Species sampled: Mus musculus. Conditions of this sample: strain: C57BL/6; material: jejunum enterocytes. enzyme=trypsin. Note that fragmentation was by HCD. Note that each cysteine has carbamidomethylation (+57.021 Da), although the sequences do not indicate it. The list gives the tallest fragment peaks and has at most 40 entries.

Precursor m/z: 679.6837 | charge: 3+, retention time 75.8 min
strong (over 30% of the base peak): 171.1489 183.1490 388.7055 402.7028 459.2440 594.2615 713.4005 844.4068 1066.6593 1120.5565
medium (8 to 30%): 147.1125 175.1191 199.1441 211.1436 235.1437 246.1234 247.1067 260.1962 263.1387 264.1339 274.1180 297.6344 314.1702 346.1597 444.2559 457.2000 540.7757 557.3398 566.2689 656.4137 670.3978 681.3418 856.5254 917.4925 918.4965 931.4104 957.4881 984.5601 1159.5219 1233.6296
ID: [Acetyl]-REEHPLLYLYYEELK
Probability: 80%
Neutral mass: 2036.029 Da
Fragment matches: 147.1125 y1; 183.1490 internal PL-CO; 211.1436 internal PL; 260.1962 y2; 297.6344 b4^2; 346.1597 b5^2; 402.7028 b6^2; 457.2000 b3; 459.2440 b7^2; 540.7757 b8^2; 566.2689 a4; 594.2615 b4; 681.3418 y5; 844.4068 y6; 957.4881 y7; 1120.5565 y8; 1233.6296 y9